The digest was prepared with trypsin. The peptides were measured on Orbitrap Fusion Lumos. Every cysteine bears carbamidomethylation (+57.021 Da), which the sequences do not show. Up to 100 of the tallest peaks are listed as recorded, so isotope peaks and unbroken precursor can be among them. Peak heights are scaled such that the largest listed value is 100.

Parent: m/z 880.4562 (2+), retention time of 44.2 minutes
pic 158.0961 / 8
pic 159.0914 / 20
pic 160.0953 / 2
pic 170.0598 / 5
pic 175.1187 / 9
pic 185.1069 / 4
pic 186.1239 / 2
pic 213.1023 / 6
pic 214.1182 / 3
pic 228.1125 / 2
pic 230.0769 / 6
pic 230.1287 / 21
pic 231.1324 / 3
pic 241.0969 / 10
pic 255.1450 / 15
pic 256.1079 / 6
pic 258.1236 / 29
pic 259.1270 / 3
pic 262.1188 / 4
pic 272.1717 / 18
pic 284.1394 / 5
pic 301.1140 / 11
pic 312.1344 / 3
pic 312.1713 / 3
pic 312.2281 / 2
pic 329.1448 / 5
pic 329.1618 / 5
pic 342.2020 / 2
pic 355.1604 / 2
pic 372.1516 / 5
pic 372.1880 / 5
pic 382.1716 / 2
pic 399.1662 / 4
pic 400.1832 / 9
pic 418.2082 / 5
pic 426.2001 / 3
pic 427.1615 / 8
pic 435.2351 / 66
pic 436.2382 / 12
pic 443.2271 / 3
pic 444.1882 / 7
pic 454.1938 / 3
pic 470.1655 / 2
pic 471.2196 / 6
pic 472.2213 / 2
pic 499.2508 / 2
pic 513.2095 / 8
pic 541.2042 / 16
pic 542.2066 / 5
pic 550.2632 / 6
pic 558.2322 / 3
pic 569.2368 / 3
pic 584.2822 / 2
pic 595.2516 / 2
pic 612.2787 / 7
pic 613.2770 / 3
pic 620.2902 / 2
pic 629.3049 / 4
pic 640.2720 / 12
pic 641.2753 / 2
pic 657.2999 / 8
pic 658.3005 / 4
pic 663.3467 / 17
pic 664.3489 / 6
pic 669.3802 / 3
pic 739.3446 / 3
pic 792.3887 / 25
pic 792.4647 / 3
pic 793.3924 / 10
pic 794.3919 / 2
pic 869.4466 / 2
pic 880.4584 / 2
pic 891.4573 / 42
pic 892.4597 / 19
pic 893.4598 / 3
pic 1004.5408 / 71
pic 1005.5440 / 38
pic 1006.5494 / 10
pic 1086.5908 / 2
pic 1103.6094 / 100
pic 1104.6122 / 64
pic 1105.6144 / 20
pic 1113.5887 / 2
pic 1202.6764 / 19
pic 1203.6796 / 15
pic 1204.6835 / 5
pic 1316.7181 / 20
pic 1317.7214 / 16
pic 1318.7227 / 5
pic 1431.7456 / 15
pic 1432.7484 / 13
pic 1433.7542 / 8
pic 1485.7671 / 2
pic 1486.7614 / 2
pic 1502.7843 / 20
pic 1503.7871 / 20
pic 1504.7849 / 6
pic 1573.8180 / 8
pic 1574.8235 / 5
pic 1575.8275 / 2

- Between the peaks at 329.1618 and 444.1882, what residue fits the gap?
  Observed 115.0264, residue mass 115.0269, matched to aspartate (D).

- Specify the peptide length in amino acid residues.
  Residue count: 15.

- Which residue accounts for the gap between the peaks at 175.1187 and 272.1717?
  Peak-to-peak difference 97.0530; matches proline (P), residue mass 97.0528.

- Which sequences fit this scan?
  WAADNVVLVELDYPR - very high, 99%

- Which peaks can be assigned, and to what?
  1103.6094 is y9, 1004.5408 is y8, 435.2351 is y3, 1104.6122 is y9 isotope, 891.4573 is y7, 1005.5440 is y8 isotope, 258.1236 is b2, 792.3887 is y6, 230.1287 is a2, 159.0914 is imm W, 1105.6144 is y9 2nd isotope, 1502.7843 is y13, 1503.7871 is y13 isotope, 1316.7181 is y11, 1202.6764 is y10, 892.4597 is y7 isotope, 272.1717 is y2, 663.3467 is y5, 1317.7214 is y11 isotope, 541.2042 is b5-NH3, 255.1450 is y2-NH3, 1431.7456 is y12, 1203.6796 is y10 isotope, 1432.7484 is y12 isotope, 640.2720 is b6-NH3, 436.2382 is y3 isotope, 301.1140 is ADN internal, 793.3924 is y6 isotope, 1006.5494 is y8 2nd isotope, 400.1832 is ADNV internal, 175.1187 is y1, 1433.7542 is y12 2nd isotope, 657.2999 is b6, 1573.8180 is y14, 444.1882 is b4, 1504.7849 is y13 2nd isotope, 550.2632 is y4, 230.0769 is DN internal, 664.3489 is y5 isotope, 329.1448 is DNV internal, 372.1516 is AADN internal, 1204.6835 is y10 2nd isotope, 329.1618 is b3, 1574.8235 is y14 isotope, 1318.7227 is y11 2nd isotope, 542.2066 is b5-NH3 isotope, 418.2082 is y3-NH3, 658.3005 is b6 isotope, 629.3049 is a6, 259.1270 is b2 isotope, 893.4598 is y7 2nd isotope, 558.2322 is b5, 739.3446 is b7-NH3, 214.1182 is NV internal, 231.1324 is a2 isotope, 312.2281 is VVL internal, 1485.7671 is y13-NH3, 869.4466 is b8, 794.3919 is y6 2nd isotope, 1086.5908 is y9-NH3, 880.4584 is prec 2+, 1575.8275 is y14 2nd isotope, 160.0953 is imm W isotope, 1486.7614 is y13-NH3 isotope, 641.2753 is b6-NH3 isotope, 342.2020 is LVE internal, 186.1239 is NV-CO internal

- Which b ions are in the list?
  b2, b3, b4, b5, b6 and b8.

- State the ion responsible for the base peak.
  Identity of m/z 1103.6094: y9 - the last 9 residues (VLVELDYPR), charge 1+.

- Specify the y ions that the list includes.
  y1, y2, y3, y4, y5, y6, y7, y8, y9, y10, y11, y12, y13 and y14.

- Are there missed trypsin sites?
  No missed sites.